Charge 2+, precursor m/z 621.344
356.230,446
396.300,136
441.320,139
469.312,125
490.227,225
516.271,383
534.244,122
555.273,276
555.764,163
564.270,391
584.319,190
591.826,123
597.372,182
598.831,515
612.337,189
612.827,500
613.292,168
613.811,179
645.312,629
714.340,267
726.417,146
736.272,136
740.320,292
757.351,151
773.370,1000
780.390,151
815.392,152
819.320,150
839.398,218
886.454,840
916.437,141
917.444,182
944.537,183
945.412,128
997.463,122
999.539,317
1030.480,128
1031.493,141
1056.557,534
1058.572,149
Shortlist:
  KNILQEFHGR: very strong
Mods: none; Bond coverage: 5 of 9; Neutral mass: 1240.673 Da; Residues whose order the peaks leave open: K1-N2, F7-R10
Explained peaks: 516.271 y_4, 645.312 y_5, 773.370 y_6, 886.454 y_7, 999.539 y_8, 356.230 b_3, 469.312 b_4, 597.372 b_5, 726.417 b_6, 441.320 a_4, 612.337 precursor-18^2, 612.827 precursor-17^2

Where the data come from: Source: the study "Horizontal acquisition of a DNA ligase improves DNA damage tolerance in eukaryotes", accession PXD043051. The sample under study is from Adineta vaga. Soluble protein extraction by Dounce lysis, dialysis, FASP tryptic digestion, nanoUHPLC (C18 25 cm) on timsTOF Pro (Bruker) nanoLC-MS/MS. Sample details: material: whole animal soluble protein extract. The digestion used trypsin. Recorded on timsTOF Pro.